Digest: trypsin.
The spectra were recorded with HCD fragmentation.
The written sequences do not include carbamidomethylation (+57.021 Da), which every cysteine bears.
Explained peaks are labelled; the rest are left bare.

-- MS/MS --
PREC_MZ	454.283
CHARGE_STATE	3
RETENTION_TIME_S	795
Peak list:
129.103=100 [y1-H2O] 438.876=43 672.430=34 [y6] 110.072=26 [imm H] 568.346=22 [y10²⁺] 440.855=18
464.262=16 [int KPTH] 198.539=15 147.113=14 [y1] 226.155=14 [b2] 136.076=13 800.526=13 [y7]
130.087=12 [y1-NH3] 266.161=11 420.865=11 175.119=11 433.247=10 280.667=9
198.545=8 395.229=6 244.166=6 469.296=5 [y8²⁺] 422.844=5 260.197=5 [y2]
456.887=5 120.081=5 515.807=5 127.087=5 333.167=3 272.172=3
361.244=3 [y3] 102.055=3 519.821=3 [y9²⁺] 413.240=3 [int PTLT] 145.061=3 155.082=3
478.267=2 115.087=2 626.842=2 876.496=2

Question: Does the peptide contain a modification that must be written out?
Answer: No.

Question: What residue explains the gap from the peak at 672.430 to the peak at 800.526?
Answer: A residue mass of 128.095, that of lysine (K), matches the observed gap of 128.096.

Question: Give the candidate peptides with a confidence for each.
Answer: PKPTHKPTLTIK
Match confidence: firm, 99%

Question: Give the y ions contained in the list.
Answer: y1, y2, y3, y6, y7, y8, y9 and y10.

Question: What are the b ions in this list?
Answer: b2.

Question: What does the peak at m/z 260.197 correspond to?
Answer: That peak, m/z 260.197, is y2: the last 2 residues (IK), charge 1+.

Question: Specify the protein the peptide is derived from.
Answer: Armadillo repeat-containing X-linked protein 5 (ARMCX5, Q6P1M9), residues 207 to 218.